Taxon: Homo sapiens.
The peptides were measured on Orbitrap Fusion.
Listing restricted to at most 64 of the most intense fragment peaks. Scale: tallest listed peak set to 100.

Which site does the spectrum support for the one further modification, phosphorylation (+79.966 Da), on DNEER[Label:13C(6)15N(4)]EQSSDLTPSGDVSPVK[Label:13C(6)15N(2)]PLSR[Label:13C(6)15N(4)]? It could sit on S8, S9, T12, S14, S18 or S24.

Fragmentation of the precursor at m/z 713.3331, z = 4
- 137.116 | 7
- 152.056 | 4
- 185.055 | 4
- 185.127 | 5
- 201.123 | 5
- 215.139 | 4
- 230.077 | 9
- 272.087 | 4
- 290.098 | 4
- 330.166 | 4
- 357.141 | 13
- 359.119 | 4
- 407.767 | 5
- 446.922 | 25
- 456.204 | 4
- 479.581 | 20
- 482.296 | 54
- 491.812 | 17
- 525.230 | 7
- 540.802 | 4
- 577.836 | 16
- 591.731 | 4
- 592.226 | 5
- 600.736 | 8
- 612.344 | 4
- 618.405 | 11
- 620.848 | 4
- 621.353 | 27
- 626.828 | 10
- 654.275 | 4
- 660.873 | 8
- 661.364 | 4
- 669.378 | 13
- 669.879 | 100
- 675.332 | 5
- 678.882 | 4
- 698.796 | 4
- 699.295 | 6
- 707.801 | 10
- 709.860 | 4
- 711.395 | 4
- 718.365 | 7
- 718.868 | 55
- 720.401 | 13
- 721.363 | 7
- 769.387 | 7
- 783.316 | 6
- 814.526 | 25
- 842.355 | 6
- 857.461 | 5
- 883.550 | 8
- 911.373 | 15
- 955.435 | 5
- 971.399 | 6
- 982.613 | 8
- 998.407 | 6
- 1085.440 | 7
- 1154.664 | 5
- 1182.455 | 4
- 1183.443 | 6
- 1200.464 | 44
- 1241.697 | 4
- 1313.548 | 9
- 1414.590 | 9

The site turns out to be S18: DNEER[Label:13C(6)15N(4)]EQSSDLTPSGDVS[Phospho]PVK[Label:13C(6)15N(2)]PLSR[Label:13C(6)15N(4)]. The evidence from y9 2+ at 540.802 and y11 2+ at 626.828 fits S18 and not S14. y13 3+ at 479.581, b12 2+ at 707.801 and y13 2+ at 718.868 can be matched with the modification on S18, but not with it on T12. For y4 at 482.296, y5 at 618.405 and y7 at 814.526, S18 gives a match and placement on S24 gives none.

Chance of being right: 99%
Peak identities:
y1 185.127
internal LS 201.123
internal LT 215.139
b2 230.077
internal SSD-H2O 272.087
internal SSD 290.098
internal DLT 330.166
internal PSGD 357.141
b3 359.119
y7 2+ 407.767
internal PSGDV 456.204
y13 3+ 479.581
y4 482.296
y9-H3PO4 2+ 491.812
y9 2+ 540.802
y11-H3PO4 2+ 577.836
b10-H2O 2+ 591.731
b10-NH3 2+ 592.226
b10 2+ 600.736
y5 618.405
y12-H3PO4 2+ 621.353
y11 2+ 626.828
b5 654.275
y13-H3PO4 2+ 669.879
b12-H2O 2+ 698.796
b12-NH3 2+ 699.295
b12 2+ 707.801
y13-H2O 2+ 709.860
y13 2+ 718.868
y14-H3PO4 2+ 720.401
y14 2+ 769.387
b6 783.316
y7 814.526
y8-H3PO4 883.550
b7 911.373
y9-H3PO4 982.613
b8 998.407
b9 1085.440
y11-H3PO4 1154.664
b10-H2O 1182.455
b10-NH3 1183.443
b10 1200.464
y12-H3PO4 1241.697
b11 1313.548
b12 1414.590